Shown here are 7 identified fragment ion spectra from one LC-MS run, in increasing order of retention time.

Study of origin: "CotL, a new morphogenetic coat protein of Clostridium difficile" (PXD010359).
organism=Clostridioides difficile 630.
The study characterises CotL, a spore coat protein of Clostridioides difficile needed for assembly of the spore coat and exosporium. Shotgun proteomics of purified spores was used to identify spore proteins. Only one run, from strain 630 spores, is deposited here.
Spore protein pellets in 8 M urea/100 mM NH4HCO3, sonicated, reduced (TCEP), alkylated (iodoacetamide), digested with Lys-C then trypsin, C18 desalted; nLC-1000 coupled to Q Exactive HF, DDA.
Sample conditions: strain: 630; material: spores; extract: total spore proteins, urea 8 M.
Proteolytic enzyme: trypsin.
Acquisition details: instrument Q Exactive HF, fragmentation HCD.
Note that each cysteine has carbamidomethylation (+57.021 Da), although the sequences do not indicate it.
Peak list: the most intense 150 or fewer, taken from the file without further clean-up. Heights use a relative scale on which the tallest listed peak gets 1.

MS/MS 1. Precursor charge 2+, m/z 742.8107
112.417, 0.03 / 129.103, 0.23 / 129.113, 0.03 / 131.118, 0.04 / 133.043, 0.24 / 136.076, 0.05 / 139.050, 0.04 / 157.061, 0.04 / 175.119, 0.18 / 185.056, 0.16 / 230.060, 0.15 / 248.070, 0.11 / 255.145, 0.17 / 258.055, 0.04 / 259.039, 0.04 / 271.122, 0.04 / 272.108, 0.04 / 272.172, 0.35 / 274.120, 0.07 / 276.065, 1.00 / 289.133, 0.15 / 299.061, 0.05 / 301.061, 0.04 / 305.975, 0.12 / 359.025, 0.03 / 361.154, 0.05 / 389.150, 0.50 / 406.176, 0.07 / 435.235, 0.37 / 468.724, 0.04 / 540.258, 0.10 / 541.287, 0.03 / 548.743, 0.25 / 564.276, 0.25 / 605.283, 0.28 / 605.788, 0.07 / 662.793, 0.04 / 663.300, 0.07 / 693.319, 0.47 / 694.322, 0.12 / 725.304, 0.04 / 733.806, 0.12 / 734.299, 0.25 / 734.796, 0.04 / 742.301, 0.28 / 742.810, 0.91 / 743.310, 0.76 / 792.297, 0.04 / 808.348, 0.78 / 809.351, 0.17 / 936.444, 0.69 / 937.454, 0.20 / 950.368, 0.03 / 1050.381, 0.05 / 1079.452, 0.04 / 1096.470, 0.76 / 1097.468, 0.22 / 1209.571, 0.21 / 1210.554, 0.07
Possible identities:
#1 CDLCKDEEYPR (prob. 0.99)
Backbone bonds with an ion: 10 of 10 | Precursor neutral mass: 1483.607 Da | Stretches of unproven order: none
Explained peaks: b2 276.065; prec 2+ 742.810; y6 808.348; y8 1096.470; prec 2+ isotope 743.310; y7 936.444; b3 389.150; y5 693.319; y3 435.235; y2 272.172; y9 2+ 605.283; y4 564.276; prec-NH3 2+ 734.299; y8 2+ 548.743; a1 133.043; y8 isotope 1097.468; y9 1209.571; y7 isotope 937.454; y1 175.119; y2-NH3 255.145; y6 isotope 809.351; int CK 289.133; y5 isotope 694.322; prec-H2O 2+ 733.806; a2 248.070; int LC 274.120; y9 2+ isotope 605.788; y10 2+ isotope 663.300; b8 1050.381; Imm-Y 136.076; a3 361.154; y7 2+ 468.724; prec-NH3 2+ isotope 734.796; b6 792.297; y10 2+ 662.793; b2-H2O 258.055; y8-NH3 1079.452; Imm-R 129.113

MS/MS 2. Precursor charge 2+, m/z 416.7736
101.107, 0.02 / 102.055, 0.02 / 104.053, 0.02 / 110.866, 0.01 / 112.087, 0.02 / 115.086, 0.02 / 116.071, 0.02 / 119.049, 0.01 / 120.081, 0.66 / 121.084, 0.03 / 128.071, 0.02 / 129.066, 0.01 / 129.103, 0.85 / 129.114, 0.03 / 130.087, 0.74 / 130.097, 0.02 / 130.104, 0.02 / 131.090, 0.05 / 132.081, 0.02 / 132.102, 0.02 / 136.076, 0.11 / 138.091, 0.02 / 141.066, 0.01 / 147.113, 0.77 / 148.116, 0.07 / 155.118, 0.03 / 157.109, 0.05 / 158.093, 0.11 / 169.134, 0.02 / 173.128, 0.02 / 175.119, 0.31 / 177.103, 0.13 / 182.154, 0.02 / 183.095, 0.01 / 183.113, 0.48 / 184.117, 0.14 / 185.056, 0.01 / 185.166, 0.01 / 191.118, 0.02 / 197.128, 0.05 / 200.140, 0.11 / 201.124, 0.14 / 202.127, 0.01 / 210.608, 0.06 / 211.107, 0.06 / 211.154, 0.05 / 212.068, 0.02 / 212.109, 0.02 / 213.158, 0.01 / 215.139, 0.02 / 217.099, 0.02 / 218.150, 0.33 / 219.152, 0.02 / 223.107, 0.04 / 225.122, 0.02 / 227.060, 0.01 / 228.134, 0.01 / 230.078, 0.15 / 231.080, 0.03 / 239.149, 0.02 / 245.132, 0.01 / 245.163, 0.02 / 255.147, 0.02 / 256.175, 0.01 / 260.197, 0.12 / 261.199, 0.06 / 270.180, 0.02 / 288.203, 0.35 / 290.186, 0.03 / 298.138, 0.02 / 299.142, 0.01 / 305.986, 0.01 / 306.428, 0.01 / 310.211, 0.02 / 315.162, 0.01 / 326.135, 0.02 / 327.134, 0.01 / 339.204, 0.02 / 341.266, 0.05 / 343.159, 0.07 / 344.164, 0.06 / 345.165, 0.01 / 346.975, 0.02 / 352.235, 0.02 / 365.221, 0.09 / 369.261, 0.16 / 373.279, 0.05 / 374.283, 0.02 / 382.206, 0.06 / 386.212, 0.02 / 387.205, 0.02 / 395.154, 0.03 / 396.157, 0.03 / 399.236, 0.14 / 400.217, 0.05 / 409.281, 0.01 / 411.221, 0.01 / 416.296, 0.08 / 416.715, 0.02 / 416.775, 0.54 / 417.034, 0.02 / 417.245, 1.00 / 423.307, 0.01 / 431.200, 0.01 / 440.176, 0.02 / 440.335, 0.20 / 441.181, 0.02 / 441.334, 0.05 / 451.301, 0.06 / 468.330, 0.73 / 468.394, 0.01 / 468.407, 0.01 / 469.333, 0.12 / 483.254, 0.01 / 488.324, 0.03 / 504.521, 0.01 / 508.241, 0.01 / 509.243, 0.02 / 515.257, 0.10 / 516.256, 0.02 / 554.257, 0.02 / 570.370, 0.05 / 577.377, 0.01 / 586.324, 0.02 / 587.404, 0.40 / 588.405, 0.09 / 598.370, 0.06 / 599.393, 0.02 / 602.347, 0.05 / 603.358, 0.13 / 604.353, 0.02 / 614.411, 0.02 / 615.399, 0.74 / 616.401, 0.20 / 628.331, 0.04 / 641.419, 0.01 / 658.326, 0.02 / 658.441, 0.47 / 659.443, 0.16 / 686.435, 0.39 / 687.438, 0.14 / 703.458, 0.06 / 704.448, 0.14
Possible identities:
#1 RVLVFAK (prob. 0.99)
Backbone bonds with an ion: 5 of 6 | Precursor neutral mass: 831.533 Da | Stretches of unproven order: R1-V2
Explained peaks: y1-H2O 129.103; y1 147.113; y1-NH3 130.087; b5 615.399; b4 468.330; Imm-F 120.081; prec 2+ 416.775; a6 658.441; a5 587.404; b6 686.435; y2 218.150; a4 440.335; b5 isotope 616.401; a6 isotope 659.443; b3 369.261; y2-NH3 201.124; b6 isotope 687.438; b4 isotope 469.333; y2-H2O 200.140; y3 365.221; a5 isotope 588.405; y1 isotope 148.116; b4-NH3 451.301; b5-NH3 598.370; y1-NH3 isotope 131.090; a3 341.266; Imm-F isotope 121.084; a1 129.114; b2-NH3 239.149; Imm-R-NH3 112.087; y2 isotope 219.152; Imm-K 101.107; b3-NH3 352.235; int VL 213.158; y2-NH3 isotope 202.127; y5 577.377; int VL-CO 185.166; b2 256.175

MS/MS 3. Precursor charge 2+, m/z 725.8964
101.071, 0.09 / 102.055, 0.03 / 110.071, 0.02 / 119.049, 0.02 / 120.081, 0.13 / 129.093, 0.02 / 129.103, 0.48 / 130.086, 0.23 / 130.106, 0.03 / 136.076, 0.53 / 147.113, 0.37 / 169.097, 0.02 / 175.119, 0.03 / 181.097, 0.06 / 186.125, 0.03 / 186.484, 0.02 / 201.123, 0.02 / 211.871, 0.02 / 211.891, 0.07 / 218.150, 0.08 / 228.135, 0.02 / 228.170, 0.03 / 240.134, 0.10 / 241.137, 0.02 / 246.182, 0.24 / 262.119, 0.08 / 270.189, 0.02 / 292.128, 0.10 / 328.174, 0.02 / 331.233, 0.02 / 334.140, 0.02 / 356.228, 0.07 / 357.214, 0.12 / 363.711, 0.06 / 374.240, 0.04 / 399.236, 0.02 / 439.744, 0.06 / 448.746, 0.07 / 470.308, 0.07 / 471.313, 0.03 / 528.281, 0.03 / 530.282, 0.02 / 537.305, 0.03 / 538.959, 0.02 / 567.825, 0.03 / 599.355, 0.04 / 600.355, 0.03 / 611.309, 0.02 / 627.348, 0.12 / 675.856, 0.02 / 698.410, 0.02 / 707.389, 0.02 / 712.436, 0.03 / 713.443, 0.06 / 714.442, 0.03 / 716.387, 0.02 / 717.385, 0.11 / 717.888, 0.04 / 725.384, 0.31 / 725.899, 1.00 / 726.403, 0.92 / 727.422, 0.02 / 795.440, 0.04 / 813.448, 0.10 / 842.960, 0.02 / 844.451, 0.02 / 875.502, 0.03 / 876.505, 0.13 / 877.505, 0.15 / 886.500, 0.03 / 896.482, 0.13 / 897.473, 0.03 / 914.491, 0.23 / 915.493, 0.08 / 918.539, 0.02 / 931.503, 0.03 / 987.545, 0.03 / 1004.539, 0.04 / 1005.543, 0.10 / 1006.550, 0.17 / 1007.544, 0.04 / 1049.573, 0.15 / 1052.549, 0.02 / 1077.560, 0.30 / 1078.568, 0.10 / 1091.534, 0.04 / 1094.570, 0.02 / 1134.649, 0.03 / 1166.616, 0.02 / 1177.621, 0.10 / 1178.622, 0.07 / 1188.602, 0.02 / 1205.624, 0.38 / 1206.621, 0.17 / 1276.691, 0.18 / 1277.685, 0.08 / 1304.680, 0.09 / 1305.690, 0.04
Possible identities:
#1 RLEEVVSTYQVK (prob. 0.99)
Backbone bonds with an ion: 10 of 11 | Precursor neutral mass: 1449.778 Da | Stretches of unproven order: R1-L2
Explained peaks: prec 2+ 725.899; prec 2+ isotope 726.403; Imm-Y 136.076; y1-H2O 129.103; b10 1205.624; y1 147.113; b9 1077.560; y2 246.182; b8 914.491; y1-NH3 130.086; y11-H2O 1276.691; b10 isotope 1206.621; b8-H2O 896.482; y3-NH3 357.214; b5 627.348; prec-NH3 2+ 717.385; a10 1177.621; b7 813.448; b9 isotope 1078.568; int YQ 292.128; b11 1304.680; Imm-Q 101.071; y11-H2O isotope 1277.685; b8 isotope 915.493; y3-H2O 356.228; a10 isotope 1178.622; b8-H2O 2+ 448.746; b6 2+ 363.711; prec-NH3 2+ isotope 717.888; b11 isotope 1305.690; b7-H2O 795.440; y3 374.240; b8-NH3 897.473; a8 886.500; y2-H2O 228.170; Imm-E 102.055; y1-H2O isotope 130.106; y4 537.305; b4 528.281; b3 399.236; b10-NH3 1188.602; b2 270.189; b9-H2O 2+ 530.282; int QV 228.135
Likely co-fragmented peptide: VSEKEYIEPVVR [z=2] - y1 175.119; y4 470.308; y5 599.355; y6 712.436; y7 875.502; y8 1004.539

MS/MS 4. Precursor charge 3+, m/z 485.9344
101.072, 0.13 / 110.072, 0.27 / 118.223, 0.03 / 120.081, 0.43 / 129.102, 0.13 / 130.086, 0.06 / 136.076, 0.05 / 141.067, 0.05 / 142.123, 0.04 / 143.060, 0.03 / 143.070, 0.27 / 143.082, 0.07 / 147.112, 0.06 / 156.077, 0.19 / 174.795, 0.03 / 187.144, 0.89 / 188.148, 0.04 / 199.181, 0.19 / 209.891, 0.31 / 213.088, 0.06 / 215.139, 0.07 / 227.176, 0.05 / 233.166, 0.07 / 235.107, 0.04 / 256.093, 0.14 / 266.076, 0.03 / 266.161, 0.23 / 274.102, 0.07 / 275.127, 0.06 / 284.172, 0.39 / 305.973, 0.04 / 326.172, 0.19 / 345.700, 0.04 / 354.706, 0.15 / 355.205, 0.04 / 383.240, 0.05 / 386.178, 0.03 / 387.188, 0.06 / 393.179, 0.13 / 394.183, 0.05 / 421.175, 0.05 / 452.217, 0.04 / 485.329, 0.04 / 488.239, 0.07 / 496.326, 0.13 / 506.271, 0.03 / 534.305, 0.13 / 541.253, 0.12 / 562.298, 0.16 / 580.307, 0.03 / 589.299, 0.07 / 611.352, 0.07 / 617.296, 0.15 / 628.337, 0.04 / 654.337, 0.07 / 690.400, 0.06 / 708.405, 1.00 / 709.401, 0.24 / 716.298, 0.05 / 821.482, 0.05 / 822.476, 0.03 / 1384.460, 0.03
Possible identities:
#1 TLGTDFIPDIVHK (prob. 0.99)
Backbone bonds with an ion: 9 of 12 | Precursor neutral mass: 1454.781 Da | Stretches of unproven order: T1-L2, G3-D5
Explained peaks: y6 708.405; a2 187.144; Imm-F 120.081; y2 284.172; Imm-H 110.072; y2-H2O 266.161; int IPD 326.172; int PDIVH 562.298; b6-H2O 617.296; y6 2+ 354.706; int GTD-H2O 256.093; y4 496.326; y1-H2O 129.102; b2 215.139; b5 488.239; y5 611.352; int GTD 274.102; int PD 213.088; y1-NH3 130.086; y1 147.112; y6-H2O 690.400; int LGTD 387.188; y3 383.240; int GTDF 421.175; y7 821.482; a2 isotope 188.148; y6-H2O 2+ 345.700; y6 2+ isotope 355.205

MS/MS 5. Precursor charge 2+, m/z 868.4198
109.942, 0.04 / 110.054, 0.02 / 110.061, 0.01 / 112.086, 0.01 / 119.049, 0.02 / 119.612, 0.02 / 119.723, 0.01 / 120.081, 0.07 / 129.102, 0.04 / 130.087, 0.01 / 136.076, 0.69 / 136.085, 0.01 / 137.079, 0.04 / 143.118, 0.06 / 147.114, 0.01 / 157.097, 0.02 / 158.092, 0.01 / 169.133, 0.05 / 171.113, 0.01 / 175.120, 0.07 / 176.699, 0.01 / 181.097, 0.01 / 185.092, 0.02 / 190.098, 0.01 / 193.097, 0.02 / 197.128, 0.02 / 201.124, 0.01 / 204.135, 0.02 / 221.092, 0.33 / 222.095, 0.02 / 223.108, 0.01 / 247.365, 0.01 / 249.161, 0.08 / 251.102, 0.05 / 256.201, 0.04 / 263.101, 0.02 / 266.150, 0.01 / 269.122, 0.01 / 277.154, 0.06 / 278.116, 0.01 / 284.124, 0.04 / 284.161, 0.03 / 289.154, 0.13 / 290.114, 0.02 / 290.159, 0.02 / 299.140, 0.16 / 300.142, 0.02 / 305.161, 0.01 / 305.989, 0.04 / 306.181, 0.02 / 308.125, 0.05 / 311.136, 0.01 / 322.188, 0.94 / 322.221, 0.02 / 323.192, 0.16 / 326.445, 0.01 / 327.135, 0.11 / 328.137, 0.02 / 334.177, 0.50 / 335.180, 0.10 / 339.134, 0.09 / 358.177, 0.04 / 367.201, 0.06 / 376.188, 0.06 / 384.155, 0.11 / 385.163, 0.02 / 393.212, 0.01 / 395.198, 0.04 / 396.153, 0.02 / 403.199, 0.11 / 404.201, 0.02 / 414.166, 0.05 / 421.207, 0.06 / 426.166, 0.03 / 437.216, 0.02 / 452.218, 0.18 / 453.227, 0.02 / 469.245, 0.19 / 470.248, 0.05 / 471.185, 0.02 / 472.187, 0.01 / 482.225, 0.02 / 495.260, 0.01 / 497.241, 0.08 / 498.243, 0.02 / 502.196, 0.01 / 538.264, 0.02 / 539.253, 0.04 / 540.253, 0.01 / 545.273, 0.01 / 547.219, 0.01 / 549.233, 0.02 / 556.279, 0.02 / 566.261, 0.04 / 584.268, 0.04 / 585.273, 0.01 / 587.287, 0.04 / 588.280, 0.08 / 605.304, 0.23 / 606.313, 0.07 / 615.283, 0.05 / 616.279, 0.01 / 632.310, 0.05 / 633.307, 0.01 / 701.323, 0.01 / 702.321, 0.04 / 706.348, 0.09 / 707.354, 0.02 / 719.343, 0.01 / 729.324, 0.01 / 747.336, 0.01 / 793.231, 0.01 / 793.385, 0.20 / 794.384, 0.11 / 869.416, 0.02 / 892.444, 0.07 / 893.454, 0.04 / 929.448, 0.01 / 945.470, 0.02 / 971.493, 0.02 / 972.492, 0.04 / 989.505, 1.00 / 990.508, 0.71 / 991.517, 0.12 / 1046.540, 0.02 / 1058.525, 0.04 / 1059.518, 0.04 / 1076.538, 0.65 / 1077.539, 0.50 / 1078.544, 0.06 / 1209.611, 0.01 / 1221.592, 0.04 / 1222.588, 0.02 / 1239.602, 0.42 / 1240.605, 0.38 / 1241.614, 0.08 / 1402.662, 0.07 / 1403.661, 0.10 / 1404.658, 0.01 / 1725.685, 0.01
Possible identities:
#1 YGLYYSPVSTPADFR (prob. 0.99)
Backbone bonds with an ion: 11 of 14 | Precursor neutral mass: 1734.825 Da | Stretches of unproven order: Y1-G2, P7-V8, P11-A12
Explained peaks: y9 989.505; y2 322.188; y9 isotope 990.508; Imm-Y 136.076; y10 1076.538; y10 isotope 1077.539; b3 334.177; y11 1239.602; y11 isotope 1240.605; b2 221.092; y5 605.304; y7 793.385; a4 469.245; y2 isotope 323.192; int YY-CO 299.140; y9 2nd isotope 991.517; int YY 327.135; y7 isotope 794.384; b3 isotope 335.180; y12 isotope 1403.661; y6 706.348; y11 2nd isotope 1241.614; b4 497.241; y5-NH3 588.280; int LY-CO 249.161; y5 isotope 606.313; y1 175.120; Imm-F 120.081; y12 1402.662; int GL-CO 143.118; y10 2nd isotope 1078.544; int LY 277.154; a4 isotope 470.248; int PV-CO 169.133; int YS 251.102; int YYS 414.166; y10-NH3 1059.518; y10-H2O 1058.525; Imm-Y isotope 137.079; y11-H2O 1221.592; int PAD 284.124; int SPV 284.161; y6 isotope 707.354; y11-H2O isotope 1222.588; b2 isotope 222.095; int DF 263.101; int YY-CO isotope 300.142; a3 306.181; y9-H2O 971.493; int PV 197.128; int SP 185.092; a2 193.097; int YY isotope 328.137; b4 isotope 498.243; y3 437.216; int SP-CO 157.097; int YYS-H2O 396.153; b6 747.336; y12 2nd isotope 1404.658; y2-NH3 305.161; a6 719.343; int SPV-H2O 266.150; y9 2+ 495.260; b6-H2O 729.324; int YS-CO 223.108; int GL 171.113; y1-NH3 158.092; Imm-R-NH3 112.086

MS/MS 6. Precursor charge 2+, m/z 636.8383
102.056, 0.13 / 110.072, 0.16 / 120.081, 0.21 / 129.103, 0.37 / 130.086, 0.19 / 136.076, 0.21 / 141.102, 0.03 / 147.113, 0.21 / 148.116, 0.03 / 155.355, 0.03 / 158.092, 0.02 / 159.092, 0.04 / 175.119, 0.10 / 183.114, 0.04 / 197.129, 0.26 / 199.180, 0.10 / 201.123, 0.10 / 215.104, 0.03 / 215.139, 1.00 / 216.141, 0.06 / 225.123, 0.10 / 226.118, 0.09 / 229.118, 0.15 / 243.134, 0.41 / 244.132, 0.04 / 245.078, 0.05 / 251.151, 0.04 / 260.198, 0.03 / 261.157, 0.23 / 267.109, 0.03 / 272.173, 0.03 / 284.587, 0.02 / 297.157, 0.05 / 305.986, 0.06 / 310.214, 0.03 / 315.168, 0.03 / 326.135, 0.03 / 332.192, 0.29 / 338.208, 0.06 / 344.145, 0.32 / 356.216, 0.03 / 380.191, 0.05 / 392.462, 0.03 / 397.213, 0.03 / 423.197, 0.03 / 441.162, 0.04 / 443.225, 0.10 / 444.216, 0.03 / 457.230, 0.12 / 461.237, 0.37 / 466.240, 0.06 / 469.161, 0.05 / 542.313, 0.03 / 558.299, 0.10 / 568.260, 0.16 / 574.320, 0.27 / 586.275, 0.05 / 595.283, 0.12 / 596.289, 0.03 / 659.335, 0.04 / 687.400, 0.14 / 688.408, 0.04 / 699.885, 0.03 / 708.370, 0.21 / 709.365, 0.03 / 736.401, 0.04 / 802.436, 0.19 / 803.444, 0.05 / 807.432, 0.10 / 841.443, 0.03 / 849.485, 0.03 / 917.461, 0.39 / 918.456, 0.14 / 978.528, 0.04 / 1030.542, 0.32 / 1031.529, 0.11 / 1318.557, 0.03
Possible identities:
#1 ELLDDLIEANK (prob. 0.99)
Backbone bonds with an ion: 9 of 10 | Precursor neutral mass: 1271.662 Da | Stretches of unproven order: E1-L2
Explained peaks: a2 215.139; b2 243.134; y8 917.461; y4 461.237; y1-H2O 129.103; y9 1030.542; int LDD 344.145; y3 332.192; y5 574.320; y2 261.157; y1 147.113; y1-NH3 130.086; y7 802.436; b5-H2O 568.260; int LD 229.118; y6 687.400; a1 102.056; int LLDD 457.230; y4-H2O 443.225; b2-H2O 225.123; int LD-CO 201.123; a2 isotope 216.141; b3-H2O 338.208; b5 586.275; y7 isotope 803.444; y2-NH3 244.132; y6 isotope 688.408; y4-NH3 444.216; y1 isotope 148.116; y3-NH3 315.168; b3 356.216

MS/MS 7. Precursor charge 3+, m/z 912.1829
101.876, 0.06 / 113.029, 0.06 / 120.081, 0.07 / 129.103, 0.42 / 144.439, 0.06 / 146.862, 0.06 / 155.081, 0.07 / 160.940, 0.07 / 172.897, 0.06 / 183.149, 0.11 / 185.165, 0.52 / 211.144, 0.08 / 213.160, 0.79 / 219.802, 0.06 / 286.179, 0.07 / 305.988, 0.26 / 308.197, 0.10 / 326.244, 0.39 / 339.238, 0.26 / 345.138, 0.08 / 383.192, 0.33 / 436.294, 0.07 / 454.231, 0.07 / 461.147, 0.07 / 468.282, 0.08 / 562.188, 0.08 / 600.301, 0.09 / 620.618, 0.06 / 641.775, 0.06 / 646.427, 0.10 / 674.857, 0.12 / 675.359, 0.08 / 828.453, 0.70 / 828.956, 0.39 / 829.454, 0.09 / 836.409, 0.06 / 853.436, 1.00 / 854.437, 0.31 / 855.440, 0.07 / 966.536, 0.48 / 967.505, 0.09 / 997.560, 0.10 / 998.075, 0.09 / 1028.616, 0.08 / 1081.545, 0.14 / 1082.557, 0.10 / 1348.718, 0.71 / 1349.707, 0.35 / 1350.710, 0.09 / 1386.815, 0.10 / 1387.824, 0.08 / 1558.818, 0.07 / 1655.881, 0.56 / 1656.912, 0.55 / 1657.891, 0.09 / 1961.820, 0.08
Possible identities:
#1 LVIATGADPIKPPIPGIDLPGVFFMR (prob. 0.90)
Backbone bonds with an ion: 10 of 25 | Precursor neutral mass: 2733.527 Da | Stretches of unproven order: L1-V2, A4-D8, P9-K11, P13-I14, P15-I17, P20-V22, F23-R26
Explained peaks: y7 853.436; b2 213.160; y12 1348.718; y15 2+ 828.453; y15 1655.881; a2 185.165; y8 966.536; y15 2+ isotope 828.956; b3 326.244; int PGID 383.192; y7 isotope 854.437; int PIK 339.238; y9 1081.545; y12 2+ 674.857; int PI-CO 183.149; b14 1386.815; y9 isotope 1082.557; int PPI 308.197; y18 2+ 997.560; int PIKPPI 646.427; y15 2+ 2nd isotope 829.454; y4 600.301; int PI 211.144; int TGAD 345.138; b14 isotope 1387.824; y12 2+ isotope 675.359; Imm-F 120.081; int PIKP 436.294; int PG 155.081; y7 2nd isotope 855.440; y14 1558.818; y7-NH3 836.409